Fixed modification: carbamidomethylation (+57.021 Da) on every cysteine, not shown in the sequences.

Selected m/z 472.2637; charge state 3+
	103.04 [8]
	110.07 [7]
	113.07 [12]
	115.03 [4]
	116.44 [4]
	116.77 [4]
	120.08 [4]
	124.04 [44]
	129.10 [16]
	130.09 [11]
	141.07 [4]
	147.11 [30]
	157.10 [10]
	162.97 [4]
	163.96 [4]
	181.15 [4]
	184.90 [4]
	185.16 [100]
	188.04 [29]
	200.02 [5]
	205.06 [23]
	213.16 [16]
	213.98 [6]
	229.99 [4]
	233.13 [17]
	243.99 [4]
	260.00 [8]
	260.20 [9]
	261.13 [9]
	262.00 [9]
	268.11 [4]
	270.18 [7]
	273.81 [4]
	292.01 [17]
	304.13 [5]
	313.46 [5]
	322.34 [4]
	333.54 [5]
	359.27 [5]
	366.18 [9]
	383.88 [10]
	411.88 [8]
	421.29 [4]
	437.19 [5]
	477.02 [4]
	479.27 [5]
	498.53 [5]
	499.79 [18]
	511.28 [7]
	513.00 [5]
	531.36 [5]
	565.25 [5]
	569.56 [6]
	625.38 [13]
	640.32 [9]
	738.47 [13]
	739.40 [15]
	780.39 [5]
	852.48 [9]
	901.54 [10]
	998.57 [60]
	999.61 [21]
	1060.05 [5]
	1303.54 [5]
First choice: LVGM(ox)PYLHEVLK (confident)
PTMs: oxidation on M4
Calculated monoisotopic mass: 1413.7690 Da
Intensity explained: 44%
Protein: RasGAP-activating-like protein 1 (RASAL1, O95294)
Organism: Homo sapiens
Fragment matches: 110.07 [immonium H] | 129.10 [y1-H2O] | 130.09 [y1-NH3] | 147.11 [y1] | 185.16 [a2] | 213.16 [b2] | 260.20 [y2] | 270.18 [b3] | 304.13 [VGM(ox) internal] | 359.27 [y3] | 366.18 [HEV internal] | 479.27 [LHEV internal] | 499.79 [y8 2+] | 625.38 [y5] | 738.47 [y6] | 998.57 [y8]

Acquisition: The sample was sourced from Homo sapiens. Protease for the digest: trypsin. Frag. method: HCD.